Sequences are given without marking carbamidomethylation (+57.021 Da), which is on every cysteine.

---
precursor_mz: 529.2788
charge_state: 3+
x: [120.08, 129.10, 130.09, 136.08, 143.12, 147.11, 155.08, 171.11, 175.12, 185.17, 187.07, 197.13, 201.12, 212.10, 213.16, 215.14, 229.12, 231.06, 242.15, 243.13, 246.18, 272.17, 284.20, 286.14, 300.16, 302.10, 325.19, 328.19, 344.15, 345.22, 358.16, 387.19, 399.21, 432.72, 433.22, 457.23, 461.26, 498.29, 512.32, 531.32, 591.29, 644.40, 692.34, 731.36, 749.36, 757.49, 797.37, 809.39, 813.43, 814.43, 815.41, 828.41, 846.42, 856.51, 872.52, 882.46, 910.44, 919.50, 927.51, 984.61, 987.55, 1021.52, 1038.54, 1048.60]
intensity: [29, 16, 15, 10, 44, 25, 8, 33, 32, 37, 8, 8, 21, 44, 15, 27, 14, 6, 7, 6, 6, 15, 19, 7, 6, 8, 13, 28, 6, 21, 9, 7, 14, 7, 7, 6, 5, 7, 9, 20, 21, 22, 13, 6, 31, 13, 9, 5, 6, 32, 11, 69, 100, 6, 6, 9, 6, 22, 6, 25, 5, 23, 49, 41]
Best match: AVLVDLEPGTMDAVR [0.99]
Modifications: none | Theoretical neutral mass: 1584.8181 Da | Precursor error: -2.2 ppm | Explained intensity: 38% | Cleavages seen: 9 of 14 | Taxon: Sordaria macrospora | Neutral mass: 1584.815 Da | Order taken from the database: A1-V2, V4-D5, L6-E7, M11-D12, A13-V14
Fragment matches:
143.12,a2
171.11,b2
175.12,y1
284.20,b3
286.14,internal DAV
328.19,internal LVD
345.22,y3
358.16,internal DLE
457.23,internal VDLE
498.29,b5
591.29,y5
692.34,y6
731.36,y7-H2O
749.36,y7
828.41,y8-H2O
846.42,y8

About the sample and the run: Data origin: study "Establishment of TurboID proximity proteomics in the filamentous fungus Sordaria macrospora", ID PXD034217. The specimen is from Sordaria macrospora. Conditions of this sample: material: mycelium; medium: Sordaria Westergaard's medium with 50 nM biotin and 40 mg/L arginine; time: 4 days growth; treatment: biotin boost 10 µM, 30 min; extract: biotin affinity purification (Strep-Tactin). The sample was digested using trypsin. Instrument | Q Exactive HF. Charge deconvolution was applied to those fragments whose charge was readable.